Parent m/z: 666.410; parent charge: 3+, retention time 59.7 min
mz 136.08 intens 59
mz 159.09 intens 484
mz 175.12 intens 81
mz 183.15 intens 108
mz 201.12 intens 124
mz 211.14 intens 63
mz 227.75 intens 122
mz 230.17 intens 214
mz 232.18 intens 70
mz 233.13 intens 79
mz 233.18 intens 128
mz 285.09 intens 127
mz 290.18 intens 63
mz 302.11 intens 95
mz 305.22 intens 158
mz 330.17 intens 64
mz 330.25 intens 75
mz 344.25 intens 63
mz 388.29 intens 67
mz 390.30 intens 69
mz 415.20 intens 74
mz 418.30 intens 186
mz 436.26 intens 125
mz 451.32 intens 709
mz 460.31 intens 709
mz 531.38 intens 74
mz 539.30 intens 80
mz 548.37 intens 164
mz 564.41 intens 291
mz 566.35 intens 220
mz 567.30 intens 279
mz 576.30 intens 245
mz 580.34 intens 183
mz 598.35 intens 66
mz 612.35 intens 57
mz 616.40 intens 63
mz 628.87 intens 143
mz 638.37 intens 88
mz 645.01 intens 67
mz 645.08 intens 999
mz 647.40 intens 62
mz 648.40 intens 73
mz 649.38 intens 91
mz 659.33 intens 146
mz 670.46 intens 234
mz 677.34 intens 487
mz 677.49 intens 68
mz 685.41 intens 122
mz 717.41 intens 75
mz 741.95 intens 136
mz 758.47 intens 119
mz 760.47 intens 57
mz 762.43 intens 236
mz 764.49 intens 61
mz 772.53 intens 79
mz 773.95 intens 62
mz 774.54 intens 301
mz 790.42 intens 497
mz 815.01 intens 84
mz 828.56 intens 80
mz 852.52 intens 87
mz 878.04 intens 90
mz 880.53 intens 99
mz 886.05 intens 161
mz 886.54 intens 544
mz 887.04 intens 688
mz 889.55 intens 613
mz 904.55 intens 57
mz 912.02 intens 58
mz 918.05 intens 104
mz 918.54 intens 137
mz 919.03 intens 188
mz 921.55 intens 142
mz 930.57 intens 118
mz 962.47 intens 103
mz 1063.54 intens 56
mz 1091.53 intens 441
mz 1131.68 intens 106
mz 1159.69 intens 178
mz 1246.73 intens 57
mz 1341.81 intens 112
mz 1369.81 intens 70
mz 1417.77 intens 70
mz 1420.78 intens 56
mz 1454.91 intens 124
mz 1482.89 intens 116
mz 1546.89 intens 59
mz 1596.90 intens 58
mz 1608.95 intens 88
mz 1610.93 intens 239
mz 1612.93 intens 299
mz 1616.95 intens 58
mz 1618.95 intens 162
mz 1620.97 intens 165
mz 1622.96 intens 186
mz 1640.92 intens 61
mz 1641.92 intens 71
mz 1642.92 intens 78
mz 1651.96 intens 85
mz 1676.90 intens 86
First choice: [TMTpro]-LIRPYM[Oxidation]EPILK[TMTpro] (confident)
Modifications: a TMTpro tag on the N-terminus, oxidation on M6 and a TMTpro tag on K11; Molecular formula: C81[13C]14H159N17[15N]4O22S; Calculated mass: 1996.2040 Da; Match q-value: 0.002; Species: Homo sapiens; Measured neutral mass: 1996.208 Da
Fragment matches:
136.08  imm. Y
305.22  intact tag
344.25  b3(2+)
390.30  a1
418.30  b1
451.32  y1
531.38  b2
539.30  b6-17(2+)
564.41  y2
598.35  y7-18(2+)
612.35  b7(2+)
645.08  parent-64(3+)
670.46  b3-17
677.49  y3
717.41  b9(2+)
773.95  b10(2+)
774.54  y4
886.54  y5-17
930.57  b5-17
1159.69  b7-64
1246.73  y8-64
1369.81  b9-64
1482.89  b10-64
1546.89  b10

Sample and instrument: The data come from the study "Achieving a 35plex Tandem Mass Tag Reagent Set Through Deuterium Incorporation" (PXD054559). This sample is of Homo sapiens origin. Sample conditions: material: cells. The digest was prepared with trypsin. The experiment used HCD for fragmentation.